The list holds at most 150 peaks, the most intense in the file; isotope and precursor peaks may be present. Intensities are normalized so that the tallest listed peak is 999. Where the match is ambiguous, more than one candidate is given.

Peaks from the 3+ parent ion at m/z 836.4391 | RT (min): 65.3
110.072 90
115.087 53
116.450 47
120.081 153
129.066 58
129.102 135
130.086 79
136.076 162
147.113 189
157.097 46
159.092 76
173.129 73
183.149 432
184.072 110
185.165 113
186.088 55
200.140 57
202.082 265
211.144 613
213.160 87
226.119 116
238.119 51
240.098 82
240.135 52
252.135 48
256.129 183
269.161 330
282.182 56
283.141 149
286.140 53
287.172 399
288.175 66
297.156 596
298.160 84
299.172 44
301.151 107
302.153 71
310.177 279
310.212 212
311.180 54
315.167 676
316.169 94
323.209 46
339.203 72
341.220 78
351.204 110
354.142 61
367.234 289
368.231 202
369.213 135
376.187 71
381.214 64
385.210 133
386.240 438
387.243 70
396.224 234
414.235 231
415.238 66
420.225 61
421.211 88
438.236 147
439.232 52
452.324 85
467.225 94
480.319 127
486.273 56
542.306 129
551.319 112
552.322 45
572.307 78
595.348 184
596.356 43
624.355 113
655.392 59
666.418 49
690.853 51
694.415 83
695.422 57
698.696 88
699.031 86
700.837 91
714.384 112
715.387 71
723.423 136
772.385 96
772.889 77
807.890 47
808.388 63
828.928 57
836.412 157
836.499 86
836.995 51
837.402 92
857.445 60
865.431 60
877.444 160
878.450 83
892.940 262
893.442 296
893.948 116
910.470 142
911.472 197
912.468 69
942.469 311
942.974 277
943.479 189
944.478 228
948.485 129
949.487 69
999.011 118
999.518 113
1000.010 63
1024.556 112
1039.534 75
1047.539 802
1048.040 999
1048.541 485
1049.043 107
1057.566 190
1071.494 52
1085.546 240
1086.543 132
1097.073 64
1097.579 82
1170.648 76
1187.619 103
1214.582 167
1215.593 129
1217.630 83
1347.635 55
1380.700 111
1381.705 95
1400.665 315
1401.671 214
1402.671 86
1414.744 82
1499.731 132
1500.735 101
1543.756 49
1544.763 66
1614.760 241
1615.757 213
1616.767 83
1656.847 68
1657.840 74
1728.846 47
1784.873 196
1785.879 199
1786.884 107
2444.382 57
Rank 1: GGSLVPLVGIDVWEHAYYLQYK
Posterior probability: 99%
Modified residues: none; Elemental formula: C120H175N27O32; Theoretical neutral mass: 2506.2896 Da; Share of listed intensity explained: 69%
Peak identities:
* 1048.04 = y17^2+ M+1
* 1047.54 = y17^2+
* 315.17 = b4
* 211.14 = PL internal
* 297.16 = b4-H2O
* 1048.54 = y17^2+ M+2
* 386.24 = a5
* 183.15 = PL-CO internal
* 287.17 = a4
* 1400.67 = y10
* 942.47 = y15^2+
* 893.44 = y14^2+ M+1
* 367.23 = PLVG internal
* 310.18 = y2
* 942.97 = y15^2+ M+1
* 202.08 = b3
* 892.94 = y14^2+
* 1614.76 = y12
* 1085.55 = y8
* 396.22 = b5-H2O
* 414.24 = b5
* 1401.67 = y10 M+1
* 1615.76 = y12 M+1
* 310.21 = LVP internal
* 1785.88 = y14 M+1
* 1784.87 = y14
* 943.48 = y15^2+ M+2
* 147.11 = y1
* 595.35 = PLVGID internal
* 1214.58 = y9
* 136.08 = Imm-Y
* 877.44 = y6
* 438.24 = y3
* 129.10 = y1-H2O
* 385.21 = VGID internal
* 1499.73 = y11
* 1086.54 = y8 M+1
* 948.49 = y7
* 1215.59 = y9 M+1
* 480.32 = PLVGI internal
* 999.01 = y16^2+
* 893.95 = y14^2+ M+2
* 185.17 = LV-CO internal
* 999.52 = y16^2+ M+1
* 551.32 = y4
* 714.38 = y5
* 184.07 = b3-H2O
* 1049.04 = y17^2+ M+3
* 1786.88 = y14 M+2
* 1500.74 = y11 M+1
* 316.17 = b4 M+1
* 700.84 = y10^2+
* 110.07 = Imm-H
* 421.21 = y3-NH3
* 213.16 = LV internal
* 1402.67 = y10 M+2
* 298.16 = b4-H2O M+1
* 878.45 = y6 M+1
* 1616.77 = y12 M+2
* 1097.58 = y18^2+ M+1
* 130.09 = y1-NH3
* 159.09 = Imm-W
* 715.39 = y5 M+1
* 387.24 = a5 M+1
* 949.49 = y7 M+1
* 415.24 = b5 M+1
* 288.18 = a4 M+1
* 1097.07 = y18^2+
* 808.39 = y12^2+ M+1
* 420.23 = y3-H2O
* 311.18 = y2 M+1
* 286.14 = GID internal
* 807.89 = y12^2+
* 157.10 = VG internal
* 552.32 = y4 M+1
* 596.36 = PLVGID internal M+1

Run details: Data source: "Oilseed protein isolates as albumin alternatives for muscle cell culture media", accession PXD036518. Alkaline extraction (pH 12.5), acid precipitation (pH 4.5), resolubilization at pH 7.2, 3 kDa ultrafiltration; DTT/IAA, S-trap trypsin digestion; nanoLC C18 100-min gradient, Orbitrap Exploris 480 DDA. Sample details: organism: Brassica napus; material: rapeseed protein isolate; extract: alkaline extraction, acid precipitation, soluble at pH 7.2, ultrafiltration 3 kDa. Protein digestion was performed with trypsin. Instrument: Orbitrap Exploris 480, HCD.